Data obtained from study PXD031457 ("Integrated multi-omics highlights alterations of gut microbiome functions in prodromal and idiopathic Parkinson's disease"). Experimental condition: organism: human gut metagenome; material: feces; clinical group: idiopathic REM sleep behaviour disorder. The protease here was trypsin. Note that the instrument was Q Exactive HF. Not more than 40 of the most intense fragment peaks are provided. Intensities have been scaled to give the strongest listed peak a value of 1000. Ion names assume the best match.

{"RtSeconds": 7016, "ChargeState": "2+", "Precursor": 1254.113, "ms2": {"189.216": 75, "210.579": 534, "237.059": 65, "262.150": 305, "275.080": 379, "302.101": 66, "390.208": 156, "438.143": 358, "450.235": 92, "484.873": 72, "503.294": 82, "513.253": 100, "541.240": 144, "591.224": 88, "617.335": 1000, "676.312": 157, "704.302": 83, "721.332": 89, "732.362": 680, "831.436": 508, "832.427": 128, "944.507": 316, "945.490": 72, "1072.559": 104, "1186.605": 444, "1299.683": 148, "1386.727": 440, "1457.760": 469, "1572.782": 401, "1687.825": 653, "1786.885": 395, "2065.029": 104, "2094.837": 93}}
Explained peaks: 262.15 is y2, 275.08 is int(C(cam)N), 390.21 is y3, 438.14 is int(C(cam)NY), 503.29 is y4, 541.24 is b5-NH3, 617.34 is y5, 704.30 is b6-NH3, 721.33 is b6, 732.36 is y6, 831.44 is y7, 944.51 is y8, 1072.56 is y9, 1186.61 is y10, 1299.68 is y11, 1386.73 is y12, 1457.76 is y13, 1572.78 is y14, 1687.83 is y15, 1786.89 is y16
What it could be:
- IGIC(cam)NYVDDASLNQIVDNIQSR: 99%
Mods: carbamidomethylation on C4
Calculated mass: 2506.2122 Da
Observed mass: 2506.211 Da
Order taken from the database: I1-Y6, S21-R22